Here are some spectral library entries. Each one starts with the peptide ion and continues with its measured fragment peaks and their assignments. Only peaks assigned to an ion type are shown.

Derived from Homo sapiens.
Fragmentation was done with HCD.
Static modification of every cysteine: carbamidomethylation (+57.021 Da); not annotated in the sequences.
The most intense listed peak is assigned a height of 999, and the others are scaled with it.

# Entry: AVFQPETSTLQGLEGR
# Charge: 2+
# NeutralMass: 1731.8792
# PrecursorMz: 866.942
120.081 (266) "immonium F"
171.113 (133) "b2"
175.119 (26) "y1"
199.108 (16) "int. PE-CO"
227.102 (40) "int. PE"
232.140 (62) "y2"
248.139 (10) "int. FQ-CO"
276.134 (435) "int. FQ"
299.171 (11) "int. LQG"
318.181 (105) "b3"
328.150 (28) "int. PET"
361.183 (46) "y3"
375.203 (15) "int. VFQ"
418.244 (14) "a4"
446.240 (43) "b4"
474.268 (10) "y4"
531.288 (110) "y5"
587.289 (10) "y11-NH3 2+"
635.325 (37) "y12-H2O 2+"
642.319 (17) "y6-NH3"
644.331 (184) "y12 2+"
659.347 (72) "y6"
699.354 (97) "y13-H2O 2+"
772.431 (53) "y7"
873.480 (57) "y8"
960.511 (100) "y9"
1061.561 (111) "y10"
1190.602 (53) "y11"
1269.644 (27) "y12-H2O"
1270.642 (34) "y12-H2O isotope"
1287.654 (999) "y12"
1398.685 (30) "y13-NH3"
1415.714 (35) "y13"
1562.778 (18) "y14"
Confidence: good

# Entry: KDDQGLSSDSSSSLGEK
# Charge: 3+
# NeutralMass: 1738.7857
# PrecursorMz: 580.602
129.102 (544) "y1-H2O"
130.086 (143) "y1-NH3"
147.113 (288) "y1"
258.145 (262) "y2-H2O"
272.087 (435) "int. SSD-H2O"
290.097 (297) "int. SSD"
333.177 (605) "y3"
359.117 (250) "int. DDQ"
359.156 (105) "b3"
416.140 (317) "int. DDQG"
446.261 (354) "y4"
527.211 (295) "b5-NH3"
533.292 (534) "y5"
544.235 (752) "b5"
620.325 (999) "y6"
639.310 (95) "b6-H2O"
640.296 (317) "b6-NH3"
657.319 (801) "b6"
707.355 (964) "y7"
726.347 (143) "b7-H2O"
744.350 (144) "b7"
794.388 (878) "y8"
909.421 (270) "y9"
946.401 (119) "b9"
1083.482 (133) "y11"
Confidence: firm

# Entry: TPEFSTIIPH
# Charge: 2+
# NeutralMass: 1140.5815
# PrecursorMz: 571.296
110.072 (126) "immonium H"
120.081 (59) "immonium F"
156.076 (273) "y1"
171.113 (89) "a2"
181.097 (18) "b2-H2O"
199.107 (171) "b2"
235.119 (470) "y2-H2O"
253.129 (999) "y2"
310.140 (28) "b3-H2O"
328.151 (145) "b3"
366.214 (115) "y3"
374.171 (57) "int. PEF"
461.201 (23) "int. PEFS"
475.219 (51) "b4"
479.297 (21) "y4"
544.243 (29) "b5-H2O"
562.248 (26) "b5"
580.347 (53) "y5"
667.382 (80) "y6"
758.371 (58) "b7-H2O"
814.450 (66) "y7"
889.468 (26) "b8"
943.485 (52) "y8"
Confidence: firm